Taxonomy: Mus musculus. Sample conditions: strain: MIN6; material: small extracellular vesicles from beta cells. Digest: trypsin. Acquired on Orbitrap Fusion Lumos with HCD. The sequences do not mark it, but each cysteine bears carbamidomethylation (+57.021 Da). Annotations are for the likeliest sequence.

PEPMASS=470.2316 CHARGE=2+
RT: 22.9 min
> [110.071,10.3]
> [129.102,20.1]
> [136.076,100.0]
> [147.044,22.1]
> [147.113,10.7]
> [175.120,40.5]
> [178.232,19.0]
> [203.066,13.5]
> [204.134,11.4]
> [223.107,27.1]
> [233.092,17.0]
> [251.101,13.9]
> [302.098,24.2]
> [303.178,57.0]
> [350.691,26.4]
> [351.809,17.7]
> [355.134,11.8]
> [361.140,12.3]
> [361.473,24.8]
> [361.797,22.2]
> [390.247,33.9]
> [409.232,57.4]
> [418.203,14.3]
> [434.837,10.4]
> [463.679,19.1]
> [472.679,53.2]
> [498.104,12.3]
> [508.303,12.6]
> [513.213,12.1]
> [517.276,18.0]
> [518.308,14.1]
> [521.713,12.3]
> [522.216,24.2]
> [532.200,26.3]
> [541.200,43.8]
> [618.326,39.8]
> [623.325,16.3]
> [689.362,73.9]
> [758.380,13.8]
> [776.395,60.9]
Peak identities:
y1 +R	175.120
y2 +Q	303.178
y3 +D	418.203
y4 +V	517.276
y5 +T	618.326
y6 +A	689.362
y7 +S	776.395
b2 +YS	251.101
y7-H2O	758.380
b2-H2O	233.092
a2	223.107
Imm-Y	136.076
Rank 1: YSATVDQR
Probability correct: 0.99
Modifications: none | Precursor error: +3.1 ppm | Cleavages seen: 7 of 7 | Source protein: 26S proteasome non-ATPase regulatory subunit 12 (Psmd12, Q9D8W5) | Precursor neutral mass: 938.449 Da | Specificity: one end was not made by the enzyme | Residues whose order the peaks leave open: none